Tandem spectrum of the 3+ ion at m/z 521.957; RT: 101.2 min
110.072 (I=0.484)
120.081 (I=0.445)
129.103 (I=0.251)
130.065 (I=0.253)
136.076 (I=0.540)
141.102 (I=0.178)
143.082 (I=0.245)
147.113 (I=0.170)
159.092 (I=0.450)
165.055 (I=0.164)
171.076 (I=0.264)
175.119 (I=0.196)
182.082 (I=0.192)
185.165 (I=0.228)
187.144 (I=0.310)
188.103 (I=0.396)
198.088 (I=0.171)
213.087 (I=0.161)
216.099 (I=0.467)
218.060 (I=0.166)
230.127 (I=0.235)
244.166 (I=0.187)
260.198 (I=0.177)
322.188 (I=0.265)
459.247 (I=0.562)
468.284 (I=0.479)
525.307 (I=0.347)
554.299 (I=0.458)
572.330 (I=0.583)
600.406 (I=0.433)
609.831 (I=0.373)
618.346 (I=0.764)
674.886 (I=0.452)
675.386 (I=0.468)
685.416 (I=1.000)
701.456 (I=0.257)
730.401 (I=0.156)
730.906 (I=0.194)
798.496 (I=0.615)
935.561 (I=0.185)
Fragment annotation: 110.072 [immonium H] | 120.081 [immonium F] | 159.092 [immonium W] | 175.119 [y1] | 188.103 [a2] | 198.088 [b2-H2O] | 216.099 [b2] | 230.127 [y3 2+] | 322.188 [y2] | 459.247 [y3] | 468.284 [y7 2+] | 525.307 [y8 2+] | 572.330 [y4] | 609.831 [y9-NH3 2+] | 618.346 [y9 2+] | 674.886 [y10 2+] | 675.386 [y10 2+ iso1] | 685.416 [y5] | 798.496 [y6] | 935.561 [y7]
Peptide: NTLWNHLLIHFR
Confidence: very high, 99%
Monoisotopic mass: 1562.8470 Da | Share of listed intensity explained: 64% | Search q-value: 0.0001 | Protein: ATP-dependent helicase NAM7 (NAM7, P30771) | Protein positions: 818-829 | Taxon: Saccharomyces cerevisiae | Order not shown by the fragments: N1-T2

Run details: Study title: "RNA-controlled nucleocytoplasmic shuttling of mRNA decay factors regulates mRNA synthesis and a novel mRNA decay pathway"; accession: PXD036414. The sample was obtained from Saccharomyces cerevisiae. Sample details: treatment: anti-FLAG pull-down (bait Xrn1-FLAG); extract: SDS-PAGE in-gel tryptic digest. Proteins were cut into peptides with trypsin. Measured on Q Exactive (HCD).